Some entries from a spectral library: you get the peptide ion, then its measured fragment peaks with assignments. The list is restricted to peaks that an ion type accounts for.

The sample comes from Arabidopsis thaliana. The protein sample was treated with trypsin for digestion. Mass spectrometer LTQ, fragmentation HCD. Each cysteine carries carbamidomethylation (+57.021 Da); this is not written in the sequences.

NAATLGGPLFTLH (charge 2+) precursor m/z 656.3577
110.071; I=49 = imm(H) / 120.081; I=78 = imm(F) / 143.118; I=16 = LG-CO internal / 156.077; I=88 = y1 / 158.092; I=52 = a2 / 171.113; I=14 = LG internal / 173.092; I=14 = AT internal / 186.087; I=100 = b2
187.144; I=19 = TL-CO internal / 215.139; I=16 = TL internal / 228.134; I=15 = LGG internal / 233.164; I=41 = LF-CO internal / 240.097; I=18 = b3-NH3 / 257.124; I=52 = b3 / 261.159; I=26 = LF internal / 268.164; I=13 = GPL internal
269.160; I=17 = y2 / 325.187; I=14 = LGGP internal / 340.160; I=41 = b4-H2O / 358.172; I=21 = b4 / 370.210; I=22 = y3 / 415.236; I=13 = GPLF internal / 517.273; I=14 = y4 / 784.436; I=16 = y7
841.455; I=49 = y8 / 954.538; I=20 = y9 / 1055.586; I=23 = y10
Match probability: 0.99